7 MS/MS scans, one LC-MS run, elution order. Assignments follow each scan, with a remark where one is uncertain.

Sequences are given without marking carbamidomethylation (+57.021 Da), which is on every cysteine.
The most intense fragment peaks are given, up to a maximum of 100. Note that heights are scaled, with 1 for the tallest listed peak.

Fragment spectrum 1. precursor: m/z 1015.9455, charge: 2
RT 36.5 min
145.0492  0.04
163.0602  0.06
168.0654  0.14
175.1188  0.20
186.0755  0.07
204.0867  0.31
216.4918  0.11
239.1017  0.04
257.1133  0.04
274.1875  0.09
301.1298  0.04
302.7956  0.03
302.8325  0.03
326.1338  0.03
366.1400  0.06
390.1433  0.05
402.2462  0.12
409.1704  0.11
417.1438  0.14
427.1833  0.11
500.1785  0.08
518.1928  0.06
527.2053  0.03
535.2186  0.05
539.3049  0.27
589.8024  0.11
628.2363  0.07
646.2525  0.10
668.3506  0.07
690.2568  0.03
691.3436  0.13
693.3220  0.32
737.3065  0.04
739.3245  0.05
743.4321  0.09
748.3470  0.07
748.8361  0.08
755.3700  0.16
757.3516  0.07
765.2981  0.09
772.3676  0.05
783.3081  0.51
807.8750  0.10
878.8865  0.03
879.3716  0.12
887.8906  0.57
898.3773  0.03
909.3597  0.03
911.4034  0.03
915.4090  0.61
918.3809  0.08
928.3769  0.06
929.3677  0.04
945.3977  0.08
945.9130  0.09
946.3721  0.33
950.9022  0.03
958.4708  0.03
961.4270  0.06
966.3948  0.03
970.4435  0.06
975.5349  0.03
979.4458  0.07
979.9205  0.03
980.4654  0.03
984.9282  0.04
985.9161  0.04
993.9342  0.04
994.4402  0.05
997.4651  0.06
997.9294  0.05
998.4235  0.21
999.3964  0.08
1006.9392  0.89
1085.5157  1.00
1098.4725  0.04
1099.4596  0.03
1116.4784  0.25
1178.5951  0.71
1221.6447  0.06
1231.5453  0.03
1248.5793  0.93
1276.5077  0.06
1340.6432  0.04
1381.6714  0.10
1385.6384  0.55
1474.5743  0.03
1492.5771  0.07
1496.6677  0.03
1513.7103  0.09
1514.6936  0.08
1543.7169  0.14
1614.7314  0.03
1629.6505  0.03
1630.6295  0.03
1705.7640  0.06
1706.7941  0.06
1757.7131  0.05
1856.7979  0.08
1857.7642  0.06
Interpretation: [Acetyl]-VDCTQHYAVCSEHQVR, 85%
Elemental formula: C83H127N27O29S2
Matched peaks: 175.12 is y1, 239.10 is b2-H2O, 257.11 is b2, 274.19 is y2, 301.13 is internal HY, 390.14 is internal CTQ, 402.25 is y3, 417.14 is b3, 500.18 is b4-H2O, 518.19 is b4, 527.21 is internal CTQH, 539.30 is y4, 628.24 is b5-H2O, 646.25 is b5, 668.35 is y5, 693.32 is y11²⁺, 748.35 is y12-H2O²⁺, 748.84 is y12-NH3²⁺, 757.35 is y12²⁺, 765.30 is b6-H2O, 783.31 is b6, 807.88 is y13²⁺, 878.89 is y14-H2O²⁺, 879.37 is y14-NH3²⁺, 887.89 is y14²⁺, 898.38 is y7-NH3, 915.41 is y7, 918.38 is a7, 945.40 is y15²⁺, 946.37 is b7, 999.40 is b8-H2O, 1006.94 is precursor-H2O²⁺, 1085.52 is y9, 1098.47 is b9-H2O, 1099.46 is b9-NH3, 1116.48 is b9, 1231.55 is y10-NH3, 1248.58 is y10, 1276.51 is b10, 1385.64 is y11, 1474.57 is b12-H2O, 1492.58 is b12, 1496.67 is y12-NH3, 1614.73 is y13, 1629.65 is b13, 1757.71 is b14

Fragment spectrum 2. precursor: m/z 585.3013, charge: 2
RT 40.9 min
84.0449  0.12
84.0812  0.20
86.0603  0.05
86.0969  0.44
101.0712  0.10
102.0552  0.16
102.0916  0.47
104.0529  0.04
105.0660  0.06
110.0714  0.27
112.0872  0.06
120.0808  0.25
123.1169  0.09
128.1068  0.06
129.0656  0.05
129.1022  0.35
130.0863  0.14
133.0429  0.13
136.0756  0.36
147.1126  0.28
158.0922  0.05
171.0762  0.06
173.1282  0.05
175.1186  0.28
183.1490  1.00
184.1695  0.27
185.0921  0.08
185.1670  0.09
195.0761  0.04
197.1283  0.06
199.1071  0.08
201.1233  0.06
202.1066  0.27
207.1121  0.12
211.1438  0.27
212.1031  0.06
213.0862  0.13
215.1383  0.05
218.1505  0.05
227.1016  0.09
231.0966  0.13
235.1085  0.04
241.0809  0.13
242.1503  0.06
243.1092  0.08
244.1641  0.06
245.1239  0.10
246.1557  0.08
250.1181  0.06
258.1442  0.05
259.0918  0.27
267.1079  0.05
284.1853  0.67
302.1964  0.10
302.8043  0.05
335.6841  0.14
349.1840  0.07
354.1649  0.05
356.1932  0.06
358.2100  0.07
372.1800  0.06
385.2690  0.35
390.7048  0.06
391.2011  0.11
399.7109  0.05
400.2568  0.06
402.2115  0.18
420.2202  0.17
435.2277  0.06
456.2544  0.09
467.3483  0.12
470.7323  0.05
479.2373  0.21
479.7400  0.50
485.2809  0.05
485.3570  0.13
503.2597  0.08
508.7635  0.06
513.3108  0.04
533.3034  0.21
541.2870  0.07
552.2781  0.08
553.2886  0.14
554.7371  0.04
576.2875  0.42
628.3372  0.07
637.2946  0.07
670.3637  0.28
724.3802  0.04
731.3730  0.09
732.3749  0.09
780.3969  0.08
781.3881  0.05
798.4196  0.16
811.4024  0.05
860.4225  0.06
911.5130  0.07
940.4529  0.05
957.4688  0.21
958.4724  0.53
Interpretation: [Acetyl]-SELQHLASSR, 85%
Elemental formula: C48H80N16O18
Matched peaks: 84.04 is Imm-E-H2O, 86.10 is Imm-L/I, 101.07 is Imm-Q, 102.06 is a1, 110.07 is Imm-H, 112.09 is Imm-R-NH3, 158.09 is y1-NH3, 175.12 is y1, 231.10 is a2, 241.08 is b2-H2O, 245.12 is y2-NH3, 259.09 is b2, 335.68 is y6²⁺, 349.18 is y3, 354.16 is b3-H2O, 372.18 is b3, 390.70 is y7-H2O²⁺, 391.20 is y7-NH3²⁺, 399.71 is y7²⁺, 402.21 is y4-H2O, 420.22 is y4, 456.25 is y8²⁺, 533.30 is y5, 576.29 is precursor-H2O²⁺, 637.29 is b5, 670.36 is y6, 732.37 is b6-H2O, 781.39 is y7-NH3, 798.42 is y7, 911.51 is y8

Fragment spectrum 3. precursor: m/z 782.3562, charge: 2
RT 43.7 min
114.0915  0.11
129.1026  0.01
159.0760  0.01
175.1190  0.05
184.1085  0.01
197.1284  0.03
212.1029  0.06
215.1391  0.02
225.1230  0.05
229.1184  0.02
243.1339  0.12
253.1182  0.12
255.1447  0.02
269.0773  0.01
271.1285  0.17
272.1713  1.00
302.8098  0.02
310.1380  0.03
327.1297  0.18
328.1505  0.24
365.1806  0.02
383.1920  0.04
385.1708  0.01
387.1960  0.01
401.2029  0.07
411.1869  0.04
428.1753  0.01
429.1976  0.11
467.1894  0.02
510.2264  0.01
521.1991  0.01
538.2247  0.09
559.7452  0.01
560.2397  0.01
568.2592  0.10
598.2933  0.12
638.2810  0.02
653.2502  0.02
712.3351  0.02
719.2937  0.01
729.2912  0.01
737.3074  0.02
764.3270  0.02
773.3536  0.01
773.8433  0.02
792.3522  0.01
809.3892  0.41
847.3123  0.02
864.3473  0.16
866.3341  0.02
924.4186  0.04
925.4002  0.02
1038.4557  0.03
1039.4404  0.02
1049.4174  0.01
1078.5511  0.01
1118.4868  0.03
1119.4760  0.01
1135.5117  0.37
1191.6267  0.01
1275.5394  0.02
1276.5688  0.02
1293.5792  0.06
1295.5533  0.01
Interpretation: [Acetyl]-VEGTPNDPNPNDPR, 85%
Elemental formula: C64H98N20O26
Matched peaks: 114.09 is a1, 159.08 is internal GT, 175.12 is y1, 184.11 is internal PN-CO, 212.10 is internal PN, 243.13 is a2, 253.12 is b2-H2O, 255.14 is y2-NH3, 271.13 is b2, 272.17 is y2, 310.14 is b3-H2O, 327.13 is internal PND, 328.15 is b3, 385.17 is internal EGTP, 387.20 is y3, 401.20 is a4, 411.19 is b4-H2O, 428.18 is internal TPND, 429.20 is b4, 538.22 is internal PNDPN, 559.75 is y10-NH3²⁺, 568.26 is y10²⁺, 598.29 is y5, 712.34 is y6, 737.31 is b7-H2O, 773.35 is precursor-H2O²⁺, 773.84 is precursor-NH3²⁺, 809.39 is y7, 924.42 is y8, 1038.46 is y9, 1118.49 is y10-NH3, 1135.51 is y10, 1293.58 is y12

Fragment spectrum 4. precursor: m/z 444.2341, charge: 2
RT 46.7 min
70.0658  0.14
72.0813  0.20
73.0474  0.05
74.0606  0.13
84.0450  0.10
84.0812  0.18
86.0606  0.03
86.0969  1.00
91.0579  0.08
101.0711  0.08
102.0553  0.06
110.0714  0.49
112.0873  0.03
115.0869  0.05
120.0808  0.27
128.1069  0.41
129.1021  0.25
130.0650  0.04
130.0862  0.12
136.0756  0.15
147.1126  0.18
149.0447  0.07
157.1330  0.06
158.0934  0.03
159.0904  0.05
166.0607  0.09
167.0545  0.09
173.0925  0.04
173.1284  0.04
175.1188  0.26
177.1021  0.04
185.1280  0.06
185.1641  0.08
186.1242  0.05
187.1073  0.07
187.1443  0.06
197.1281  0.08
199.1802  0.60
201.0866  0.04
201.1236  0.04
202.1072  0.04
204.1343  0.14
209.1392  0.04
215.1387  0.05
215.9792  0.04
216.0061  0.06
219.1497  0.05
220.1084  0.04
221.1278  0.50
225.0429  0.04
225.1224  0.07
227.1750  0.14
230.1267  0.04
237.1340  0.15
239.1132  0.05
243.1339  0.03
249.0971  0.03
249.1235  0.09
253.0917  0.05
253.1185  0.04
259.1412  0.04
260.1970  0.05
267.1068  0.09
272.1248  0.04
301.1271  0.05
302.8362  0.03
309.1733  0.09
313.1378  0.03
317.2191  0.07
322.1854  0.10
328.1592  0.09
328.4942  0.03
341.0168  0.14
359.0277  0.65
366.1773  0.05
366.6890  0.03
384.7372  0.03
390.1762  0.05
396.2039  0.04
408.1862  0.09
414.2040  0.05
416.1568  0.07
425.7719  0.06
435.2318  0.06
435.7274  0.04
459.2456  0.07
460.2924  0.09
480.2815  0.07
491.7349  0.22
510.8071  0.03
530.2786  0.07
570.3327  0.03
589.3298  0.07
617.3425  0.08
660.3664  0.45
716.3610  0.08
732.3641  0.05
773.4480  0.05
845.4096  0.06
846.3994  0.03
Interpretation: [Acetyl]-IDHYLGK, 70%
Matched peaks: 84.08 is Imm-K-NH3, 86.10 is Imm-L/I, 110.07 is Imm-H, 128.11 is a1, 129.10 is y1-H2O, 130.09 is y1-NH3, 136.08 is Imm-Y, 147.11 is y1, 186.12 is y2-H2O, 187.11 is y2-NH3, 204.13 is y2, 243.13 is a2, 253.12 is b2-H2O, 309.17 is y5²⁺, 317.22 is y3, 366.69 is y6²⁺, 390.18 is b3-H2O, 408.19 is b3, 416.16 is internal DHY, 435.23 is precursor-H2O²⁺, 435.73 is precursor-NH3²⁺, 480.28 is y4, 617.34 is y5, 732.36 is y6

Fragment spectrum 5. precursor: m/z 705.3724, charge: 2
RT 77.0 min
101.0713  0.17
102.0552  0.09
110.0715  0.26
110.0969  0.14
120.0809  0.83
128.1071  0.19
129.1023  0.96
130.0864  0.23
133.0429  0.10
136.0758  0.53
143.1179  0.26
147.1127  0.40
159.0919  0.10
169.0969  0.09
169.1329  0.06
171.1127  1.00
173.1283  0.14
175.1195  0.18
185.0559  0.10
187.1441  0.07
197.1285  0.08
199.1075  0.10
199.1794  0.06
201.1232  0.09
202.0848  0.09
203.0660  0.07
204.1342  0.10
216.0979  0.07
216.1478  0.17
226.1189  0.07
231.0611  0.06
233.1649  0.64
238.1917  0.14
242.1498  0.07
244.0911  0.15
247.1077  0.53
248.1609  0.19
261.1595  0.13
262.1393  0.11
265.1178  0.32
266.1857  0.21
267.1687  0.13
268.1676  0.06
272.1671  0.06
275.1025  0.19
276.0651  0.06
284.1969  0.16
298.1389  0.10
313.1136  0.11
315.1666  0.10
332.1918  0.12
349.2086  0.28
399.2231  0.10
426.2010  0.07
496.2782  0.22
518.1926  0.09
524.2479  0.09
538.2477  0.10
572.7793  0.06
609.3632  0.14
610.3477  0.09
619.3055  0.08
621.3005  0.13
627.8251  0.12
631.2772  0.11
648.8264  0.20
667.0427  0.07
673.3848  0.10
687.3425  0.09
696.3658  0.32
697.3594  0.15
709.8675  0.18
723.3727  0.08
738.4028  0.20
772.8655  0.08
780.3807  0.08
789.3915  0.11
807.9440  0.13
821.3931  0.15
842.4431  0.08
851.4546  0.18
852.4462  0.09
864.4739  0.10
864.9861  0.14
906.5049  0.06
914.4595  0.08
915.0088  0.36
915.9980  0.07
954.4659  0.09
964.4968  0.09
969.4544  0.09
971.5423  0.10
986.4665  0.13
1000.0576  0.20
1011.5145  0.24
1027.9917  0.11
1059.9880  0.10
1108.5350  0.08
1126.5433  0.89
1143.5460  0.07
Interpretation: [Acetyl]-LKDCIELFTTK, 80%
Matched peaks: 102.06 is Imm-E, 120.08 is Imm-F, 128.11 is a1, 129.10 is y1-H2O, 130.09 is y1-NH3, 133.04 is Imm-C(cam), 147.11 is y1, 248.16 is y2, 266.19 is b2-H2O, 267.17 is b2-NH3, 284.20 is b2, 349.21 is y3, 399.22 is b3, 496.28 is y4, 518.19 is internal DCIE, 609.36 is y5, 619.31 is y10-NH3²⁺, 627.83 is y10²⁺, 696.37 is precursor-H2O²⁺, 738.40 is y6, 914.46 is b7, 1011.51 is y8, 1108.54 is y9-H2O, 1126.54 is y9

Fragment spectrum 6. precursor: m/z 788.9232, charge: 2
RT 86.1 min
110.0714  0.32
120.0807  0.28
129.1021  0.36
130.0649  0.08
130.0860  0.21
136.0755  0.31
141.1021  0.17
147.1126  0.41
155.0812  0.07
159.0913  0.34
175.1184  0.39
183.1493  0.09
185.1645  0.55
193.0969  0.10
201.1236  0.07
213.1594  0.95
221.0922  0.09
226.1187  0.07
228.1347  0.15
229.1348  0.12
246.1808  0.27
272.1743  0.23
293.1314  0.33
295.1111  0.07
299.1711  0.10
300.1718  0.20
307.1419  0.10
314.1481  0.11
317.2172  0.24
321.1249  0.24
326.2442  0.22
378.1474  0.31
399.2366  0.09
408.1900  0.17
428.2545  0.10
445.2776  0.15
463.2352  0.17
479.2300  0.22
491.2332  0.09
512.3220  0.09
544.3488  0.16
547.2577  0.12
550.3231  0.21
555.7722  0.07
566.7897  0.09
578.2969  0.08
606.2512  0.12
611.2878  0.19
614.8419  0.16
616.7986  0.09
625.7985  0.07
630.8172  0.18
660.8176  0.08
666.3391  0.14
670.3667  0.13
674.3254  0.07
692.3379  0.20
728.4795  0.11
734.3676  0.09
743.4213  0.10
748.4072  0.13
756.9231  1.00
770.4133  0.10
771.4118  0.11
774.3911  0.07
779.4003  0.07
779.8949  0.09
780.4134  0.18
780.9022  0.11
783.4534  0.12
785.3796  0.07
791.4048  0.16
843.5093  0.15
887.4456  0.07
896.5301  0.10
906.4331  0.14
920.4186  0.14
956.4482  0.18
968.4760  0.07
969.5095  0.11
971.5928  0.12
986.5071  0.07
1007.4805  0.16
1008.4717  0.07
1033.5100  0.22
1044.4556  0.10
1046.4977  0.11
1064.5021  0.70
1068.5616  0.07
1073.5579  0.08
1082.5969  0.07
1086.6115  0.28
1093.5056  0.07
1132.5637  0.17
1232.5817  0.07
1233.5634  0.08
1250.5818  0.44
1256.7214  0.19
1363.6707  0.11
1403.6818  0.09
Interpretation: [Acetyl]-MFGIDKDAIVQAVK, 65%; LVIWGTDVNVATCK as its M+1 isotope, 5%
Matched peaks, assuming the first: 120.08 is Imm-F, 129.10 is y1-H2O, 130.09 is y1-NH3, 147.11 is y1, 246.18 is y2, 293.13 is a2, 299.17 is internal VQA, 317.22 is y3, 321.12 is b2, 378.15 is b3, 428.25 is y4-NH3, 445.28 is y4, 463.24 is a4, 491.23 is b4, 544.35 is y5, 566.79 is b10²⁺, 606.25 is b5, 630.82 is b11²⁺, 666.34 is b12²⁺, 728.48 is y7, 734.37 is b6, 780.41 is precursor-NH3²⁺, 843.51 is y8, 920.42 is b8, 971.59 is y9, 1033.51 is b9, 1086.61 is y10, 1132.56 is b10, 1256.72 is y12

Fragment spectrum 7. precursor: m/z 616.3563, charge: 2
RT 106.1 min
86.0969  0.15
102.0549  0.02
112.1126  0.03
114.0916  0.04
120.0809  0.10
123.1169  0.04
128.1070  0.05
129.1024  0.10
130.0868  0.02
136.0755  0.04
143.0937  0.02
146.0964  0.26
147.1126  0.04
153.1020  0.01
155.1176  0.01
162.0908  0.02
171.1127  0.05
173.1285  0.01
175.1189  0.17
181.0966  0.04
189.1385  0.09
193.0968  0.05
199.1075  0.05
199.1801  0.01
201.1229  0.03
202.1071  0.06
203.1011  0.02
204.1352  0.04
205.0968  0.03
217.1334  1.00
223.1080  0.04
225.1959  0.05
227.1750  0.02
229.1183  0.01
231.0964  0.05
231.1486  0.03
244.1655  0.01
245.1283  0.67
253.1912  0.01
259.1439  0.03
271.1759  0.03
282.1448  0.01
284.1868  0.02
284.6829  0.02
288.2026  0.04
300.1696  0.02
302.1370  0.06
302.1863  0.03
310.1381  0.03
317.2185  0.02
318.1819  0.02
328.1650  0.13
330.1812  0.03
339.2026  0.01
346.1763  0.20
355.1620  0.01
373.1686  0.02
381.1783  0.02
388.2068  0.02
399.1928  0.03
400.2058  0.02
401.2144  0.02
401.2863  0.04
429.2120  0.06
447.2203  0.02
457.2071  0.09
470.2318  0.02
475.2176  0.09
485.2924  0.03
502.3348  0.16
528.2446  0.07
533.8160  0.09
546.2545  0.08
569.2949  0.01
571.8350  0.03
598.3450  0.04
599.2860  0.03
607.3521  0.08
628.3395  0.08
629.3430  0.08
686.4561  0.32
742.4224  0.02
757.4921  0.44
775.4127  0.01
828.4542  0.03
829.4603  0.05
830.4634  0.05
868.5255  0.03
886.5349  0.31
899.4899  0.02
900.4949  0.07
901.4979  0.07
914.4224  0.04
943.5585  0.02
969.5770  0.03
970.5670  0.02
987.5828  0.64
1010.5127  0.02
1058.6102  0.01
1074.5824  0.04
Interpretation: [Delta:H(2)C(2)]-FATEAAITILR, 70%
Matched peaks: 86.10 is Imm-L/I, 102.05 is Imm-E, 120.08 is Imm-F, 146.10 is a1, 175.12 is y1, 199.18 is internal IL-CO, 203.10 is internal TE-CO, 217.13 is a2, 227.18 is internal IL, 231.10 is internal TE, 245.13 is b2, 271.18 is y2-NH3, 288.20 is y2, 302.14 is internal ATE, 318.18 is a3, 328.17 is b3-H2O, 346.18 is b3, 373.17 is internal ATEA, 401.29 is y3, 447.22 is a4, 457.21 is b4-H2O, 475.22 is b4, 485.29 is y9-H2O²⁺, 502.33 is y4, 528.24 is b5-H2O, 546.25 is b5, 599.29 is b6-H2O, 607.35 is precursor-H2O²⁺, 686.46 is y6, 757.49 is y7, 868.53 is y8-H2O, 886.53 is y8, 969.58 is y9-H2O, 987.58 is y9, 1058.61 is y10

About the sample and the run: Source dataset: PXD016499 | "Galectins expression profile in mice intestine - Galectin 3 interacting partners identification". Species of origin: Mus musculus. Protease for the digest: trypsin. The data were collected using HCD fragmentation.